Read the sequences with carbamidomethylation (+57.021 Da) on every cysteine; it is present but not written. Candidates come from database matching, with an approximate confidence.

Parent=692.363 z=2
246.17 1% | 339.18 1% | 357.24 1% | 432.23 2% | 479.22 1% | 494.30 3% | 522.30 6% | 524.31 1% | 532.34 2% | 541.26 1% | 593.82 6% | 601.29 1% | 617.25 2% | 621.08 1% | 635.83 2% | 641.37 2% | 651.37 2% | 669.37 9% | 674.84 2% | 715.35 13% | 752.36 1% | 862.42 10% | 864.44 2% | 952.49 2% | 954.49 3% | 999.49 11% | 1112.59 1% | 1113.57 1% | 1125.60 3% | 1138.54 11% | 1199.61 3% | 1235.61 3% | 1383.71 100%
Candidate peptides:
* LASLHFPADADVK (0.99)
PTMs: none
Formula: C63H98N16O19
Theoretical neutral mass: 1382.7194 Da
Matched intensity: 33%
Bond coverage: 8 of 12
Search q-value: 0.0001
Residues the ladder does not order: P7-D9, A10-D11, V12-K13
Annotation: 522.30 -> b5, 601.29 -> y6-NH3, 635.83 -> y12(2+), 651.37 -> b6-H2O, 669.37 -> b6, 715.35 -> y7, 862.42 -> y8, 952.49 -> b9, 999.49 -> y9, 1112.59 -> y10, 1138.54 -> b11, 1199.61 -> y11

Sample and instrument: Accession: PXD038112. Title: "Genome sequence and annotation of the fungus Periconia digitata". The sample comes from Periconia digitata. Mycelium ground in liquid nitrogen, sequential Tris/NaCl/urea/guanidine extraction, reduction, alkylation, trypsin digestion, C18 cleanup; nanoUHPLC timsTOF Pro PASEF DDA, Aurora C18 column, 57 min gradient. Recorded for this sample: strain: Y3 (CNCM I-4278); material: mycelium. Proteins were subjected to digestion with trypsin. Mass spectrometer used: timsTOF Pro.